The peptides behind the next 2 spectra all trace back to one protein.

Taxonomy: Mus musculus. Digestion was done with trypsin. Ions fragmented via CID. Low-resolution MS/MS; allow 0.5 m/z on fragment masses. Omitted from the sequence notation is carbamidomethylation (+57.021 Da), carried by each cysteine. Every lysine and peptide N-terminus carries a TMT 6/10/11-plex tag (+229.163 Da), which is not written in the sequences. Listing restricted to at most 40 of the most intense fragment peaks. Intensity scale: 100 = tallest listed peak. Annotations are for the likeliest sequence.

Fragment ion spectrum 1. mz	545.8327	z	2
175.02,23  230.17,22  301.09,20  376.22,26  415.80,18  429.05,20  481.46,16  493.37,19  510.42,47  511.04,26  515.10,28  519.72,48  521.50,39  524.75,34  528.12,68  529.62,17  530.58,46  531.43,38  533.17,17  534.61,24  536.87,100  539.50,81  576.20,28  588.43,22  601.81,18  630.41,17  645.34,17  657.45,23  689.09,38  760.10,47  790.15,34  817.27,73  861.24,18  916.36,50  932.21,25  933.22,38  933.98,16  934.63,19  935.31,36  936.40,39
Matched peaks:
- 175.02: y1 +R
- 515.10: y5
- 790.15: y7 +QF
- 301.09: b1 +A
- 429.05: b2 +Q
- 576.20: b3 +F
- 689.09: b4 +L
- 760.10: b5 +A
- 817.27: b6 +G
- 916.36: b7 +V
- 536.87: precursor-H2O++
Best candidate: AQFLAGVR (0.99)

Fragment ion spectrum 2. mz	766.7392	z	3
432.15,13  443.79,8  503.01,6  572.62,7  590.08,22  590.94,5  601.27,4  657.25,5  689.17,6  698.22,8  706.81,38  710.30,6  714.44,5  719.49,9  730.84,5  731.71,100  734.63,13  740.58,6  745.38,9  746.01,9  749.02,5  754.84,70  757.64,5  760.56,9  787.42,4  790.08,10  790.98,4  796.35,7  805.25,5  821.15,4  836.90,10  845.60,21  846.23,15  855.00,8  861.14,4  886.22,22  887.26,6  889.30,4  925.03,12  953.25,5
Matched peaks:
- 432.15: y4
- 503.01: y5 +A
- 590.08: y6 +S
- 689.17: y7 +V
- 790.08: y8 +T
- 861.14: y9 +A
- 572.62: y11++ +PW
- 601.27: y12++ +G
- 706.81: y14++ +PN
- 886.22: b7
- 443.79: b7++
- 719.49: b12++
- 754.84: b13++ +A
- 805.25: b14++ +T
- 855.00: b15++ +V
- 925.03: b17-H2O++
- 760.56: precursor-H2O+++
- 590.94: y6 iso1
- 790.98: y8 iso1
- 887.26: b7 iso1
Best candidate: AVLQSGTPNGPWATVSAGEAR (0.99)

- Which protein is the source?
  Acetylcholinesterase (Ache, P21836).

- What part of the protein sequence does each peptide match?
  AVLQSGTPNGPWATVSAGEAR (256-276), AQFLAGVR (388-395).

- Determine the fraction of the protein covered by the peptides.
  Of the 614 residues in the protein, the peptides cover 29, or 5%.